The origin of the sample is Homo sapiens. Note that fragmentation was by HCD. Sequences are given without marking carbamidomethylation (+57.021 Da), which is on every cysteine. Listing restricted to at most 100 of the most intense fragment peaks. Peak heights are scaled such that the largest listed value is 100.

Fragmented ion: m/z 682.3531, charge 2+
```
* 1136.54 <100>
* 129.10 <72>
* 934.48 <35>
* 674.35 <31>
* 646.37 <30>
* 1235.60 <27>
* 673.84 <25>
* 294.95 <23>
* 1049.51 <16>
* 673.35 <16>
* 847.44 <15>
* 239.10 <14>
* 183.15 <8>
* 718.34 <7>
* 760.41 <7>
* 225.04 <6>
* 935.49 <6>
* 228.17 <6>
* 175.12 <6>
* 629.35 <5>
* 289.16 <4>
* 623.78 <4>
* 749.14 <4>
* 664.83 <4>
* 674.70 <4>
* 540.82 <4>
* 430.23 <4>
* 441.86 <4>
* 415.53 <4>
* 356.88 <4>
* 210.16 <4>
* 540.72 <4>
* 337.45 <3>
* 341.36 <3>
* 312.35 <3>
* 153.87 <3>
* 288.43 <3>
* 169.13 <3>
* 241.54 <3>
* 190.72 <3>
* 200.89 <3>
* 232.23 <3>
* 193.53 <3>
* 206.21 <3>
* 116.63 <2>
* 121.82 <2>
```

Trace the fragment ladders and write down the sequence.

A neutral mass of 1362.692 Da follows from the precursor at m/z 682.3531 with charge 2+.

The y series goes from the C-terminus, and its starting value is water plus a proton (19.018):
y1 175.12: +156.10 = R
y2 289.16: +114.04 = N
y 646.37: +357.21 = a gap, not read here
y 760.41: +114.04 = N
y 847.44: +87.03 = S
y 934.48: +87.04 = S
y 1049.51: +115.03 = D
y 1136.54: +87.03 = S
y 1235.60: +99.06 = V
Remainder from the last y ion to MH+: 128.10 = K

b ladder from the N-terminus, baseline proton = 1.007:
b2 228.17: +227.16 = a mass that would fit K + V
b4 430.23: +202.06 = a mass that would fit A + M, or D + S
b 718.34: +288.11 = a mass that would fit C(+57.02) + K

Combined: KVSDSSN<gap 357.21>NR. These steps give only the mass of each gap.

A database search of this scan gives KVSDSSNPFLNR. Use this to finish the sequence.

357.21 = PFL (calculated 357.205)
Total: 1362.689 Da calculated, 1362.692 Da from the precursor.

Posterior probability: 0.99
Interpreted peaks:
y1: 175.12
b2-H2O: 210.16
b2: 228.17
y2: 289.16
b4: 430.23
y5: 646.37
p-H2O^2+: 673.35
p-NH3^2+: 673.84
p-NH3^2+ iso1: 674.35
b7: 718.34
y6: 760.41
y7: 847.44
y8: 934.48
y9: 1049.51
y10: 1136.54
y11: 1235.60